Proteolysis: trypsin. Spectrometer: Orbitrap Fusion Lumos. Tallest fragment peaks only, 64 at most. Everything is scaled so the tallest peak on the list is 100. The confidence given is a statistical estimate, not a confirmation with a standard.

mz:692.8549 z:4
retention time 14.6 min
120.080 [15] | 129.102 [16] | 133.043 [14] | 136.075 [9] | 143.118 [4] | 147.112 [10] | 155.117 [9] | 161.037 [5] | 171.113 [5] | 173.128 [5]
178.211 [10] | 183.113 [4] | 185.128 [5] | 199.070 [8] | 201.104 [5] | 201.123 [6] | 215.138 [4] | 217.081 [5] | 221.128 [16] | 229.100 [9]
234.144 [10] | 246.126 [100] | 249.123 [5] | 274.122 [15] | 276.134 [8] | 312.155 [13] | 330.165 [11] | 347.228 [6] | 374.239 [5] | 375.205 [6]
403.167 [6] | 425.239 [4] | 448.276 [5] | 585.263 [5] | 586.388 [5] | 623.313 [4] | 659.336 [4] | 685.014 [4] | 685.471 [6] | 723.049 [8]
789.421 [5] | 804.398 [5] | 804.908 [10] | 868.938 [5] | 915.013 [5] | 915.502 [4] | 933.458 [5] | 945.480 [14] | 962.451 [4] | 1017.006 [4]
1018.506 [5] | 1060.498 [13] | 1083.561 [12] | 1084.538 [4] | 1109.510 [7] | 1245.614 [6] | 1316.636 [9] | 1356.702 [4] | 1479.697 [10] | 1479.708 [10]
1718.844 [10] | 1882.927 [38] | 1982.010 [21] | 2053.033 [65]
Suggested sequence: C[Carbamidomethyl]IESLIAVFQKYAGKDGYNYTLSK - near certain
Molecular formula: C126H194N30O38S
Monoisotopic mass: 2767.3891 Da
Precursor error: +0.5 ppm
Matched intensity: 78%
Bond coverage: 16 of 23
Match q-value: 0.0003
Order taken from the database: C1-I2, S4-L5, F9-Q10, G14-K15, G17-Y20
Explained peaks:
120.080 [15] imm. F | 129.102 [16] y1-H2O | 133.043 [14] a1 | 136.075 [9] imm. Y | 143.118 [4] internal AV-CO | 147.112 [10] y1 | 155.117 [9] none | 161.037 [5] none | 171.113 [5] internal AV | 173.128 [5] internal SL-CO
178.211 [10] none | 183.113 [4] internal SL-H2O | 185.128 [5] internal IA | 199.070 [8] internal ES-H2O | 201.104 [5] none | 201.123 [6] internal SL | 215.138 [4] internal TL | 217.081 [5] internal ES | 221.128 [16] none | 229.100 [9] none
234.144 [10] y2 | 246.126 [100] a2 | 249.123 [5] none | 274.122 [15] b2 | 276.134 [8] internal FQ | 312.155 [13] internal IES-H2O | 330.165 [11] internal IES | 347.228 [6] y3 | 374.239 [5] none | 375.205 [6] internal VFQ
403.167 [6] b3 | 425.239 [4] none | 448.276 [5] y4 | 585.263 [5] b5-H2O | 586.388 [5] none | 623.313 [4] y11²⁺ | 659.336 [4] none | 685.014 [4] y18³⁺ | 685.471 [6] none | 723.049 [8] none
789.421 [5] y21³⁺ | 804.398 [5] y14²⁺ | 804.908 [10] none | 868.938 [5] none | 915.013 [5] none | 915.502 [4] none | 933.458 [5] y16-NH3²⁺ | 945.480 [14] y8 | 962.451 [4] none | 1017.006 [4] none
1018.506 [5] y18-NH3²⁺ | 1060.498 [13] y9 | 1083.561 [12] y19²⁺ | 1084.538 [4] none | 1109.510 [7] none | 1245.614 [6] y11 | 1316.636 [9] y12 | 1356.702 [4] none | 1479.697 [10] none | 1479.708 [10] y13
1718.844 [10] y15-NH3 | 1882.927 [38] y16 | 1982.010 [21] y17 | 2053.033 [65] y18